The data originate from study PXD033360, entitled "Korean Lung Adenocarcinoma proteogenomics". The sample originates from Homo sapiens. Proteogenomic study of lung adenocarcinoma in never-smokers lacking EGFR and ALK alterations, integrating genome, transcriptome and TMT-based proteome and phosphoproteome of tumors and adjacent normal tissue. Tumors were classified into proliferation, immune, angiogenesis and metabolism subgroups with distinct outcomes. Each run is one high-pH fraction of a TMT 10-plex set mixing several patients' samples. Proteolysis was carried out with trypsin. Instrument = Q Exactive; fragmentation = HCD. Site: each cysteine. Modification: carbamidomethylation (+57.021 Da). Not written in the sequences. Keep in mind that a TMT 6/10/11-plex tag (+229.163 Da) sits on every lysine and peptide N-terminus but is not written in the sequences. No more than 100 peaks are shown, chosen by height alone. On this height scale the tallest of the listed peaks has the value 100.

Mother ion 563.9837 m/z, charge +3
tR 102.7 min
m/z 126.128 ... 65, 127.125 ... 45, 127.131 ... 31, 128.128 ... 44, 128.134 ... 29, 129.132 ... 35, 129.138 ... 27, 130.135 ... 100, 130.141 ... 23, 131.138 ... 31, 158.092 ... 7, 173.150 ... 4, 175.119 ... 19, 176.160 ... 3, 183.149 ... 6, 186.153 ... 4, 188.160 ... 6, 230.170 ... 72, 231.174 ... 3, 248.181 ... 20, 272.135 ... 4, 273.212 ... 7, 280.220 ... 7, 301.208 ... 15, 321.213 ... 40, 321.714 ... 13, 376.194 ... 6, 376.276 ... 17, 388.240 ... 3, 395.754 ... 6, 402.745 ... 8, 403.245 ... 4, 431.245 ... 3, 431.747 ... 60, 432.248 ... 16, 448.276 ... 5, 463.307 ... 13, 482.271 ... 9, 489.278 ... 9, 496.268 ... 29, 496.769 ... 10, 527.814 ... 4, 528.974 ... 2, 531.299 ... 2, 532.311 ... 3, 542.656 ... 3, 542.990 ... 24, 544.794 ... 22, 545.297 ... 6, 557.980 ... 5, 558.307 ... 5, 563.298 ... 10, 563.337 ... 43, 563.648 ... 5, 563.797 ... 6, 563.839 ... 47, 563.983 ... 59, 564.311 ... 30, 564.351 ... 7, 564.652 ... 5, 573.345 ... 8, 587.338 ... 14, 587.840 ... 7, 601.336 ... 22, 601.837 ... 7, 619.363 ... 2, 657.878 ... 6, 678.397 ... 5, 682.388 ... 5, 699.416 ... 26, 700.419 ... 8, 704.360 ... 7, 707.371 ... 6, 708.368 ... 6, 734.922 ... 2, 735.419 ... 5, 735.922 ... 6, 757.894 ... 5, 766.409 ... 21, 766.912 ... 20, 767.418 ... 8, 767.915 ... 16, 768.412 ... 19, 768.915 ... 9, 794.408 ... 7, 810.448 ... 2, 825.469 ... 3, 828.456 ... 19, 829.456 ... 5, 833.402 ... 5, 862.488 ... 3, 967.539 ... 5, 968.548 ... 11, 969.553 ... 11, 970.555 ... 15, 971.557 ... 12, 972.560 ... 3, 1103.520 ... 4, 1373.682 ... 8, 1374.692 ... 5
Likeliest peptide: KCDEPILSNR (0.99)
Chemical formula: C66[13C]8H126N18[15N]2O22S
Calculated monoisotopic mass: 1688.9285 Da
Precursor error: +0.4 ppm
From protein: Phosphatidylethanolamine-binding protein 1 (PEBP1, P30086)
Location: 132-141
Organism: Homo sapiens
Precursor neutral mass: 1688.929 Da
Cleavage: one end was not made by the enzyme
Order not shown by the fragments: C2-D3, S8-N9
Labelled peaks:
- 175.119: y1
- 376.194: y3
- 489.278: y4
- 699.416: y6
- 828.456: y7
- 1103.520: y9
- 862.488: b3
- 431.747: b3^2
- 496.268: b4^2
- 544.794: b5^2
- 601.336: b6^2
- 657.878: b7^2
- 158.092: y1-NH3
- 272.135: y2-NH3
- 682.388: y6-NH3
- 810.448: y7-H2O
- 557.980: precursor-H2O^3
- 558.307: precursor-NH3^3
- 563.983: precursor^3
- 230.170: intact tag
- 126.128: reporter ion
- 127.125: reporter ion
- 127.131: reporter ion
- 128.128: reporter ion
- 128.134: reporter ion
- 129.132: reporter ion
- 129.138: reporter ion
- 130.135: reporter ion
- 130.141: reporter ion
- 131.138: reporter ion
- 231.174: intact tag isotope
- 432.248: b3^2 isotope
- 496.769: b4^2 isotope
- 545.297: b5^2 isotope
- 601.837: b6^2 isotope
- 700.419: y6 isotope
- 829.456: y7 isotope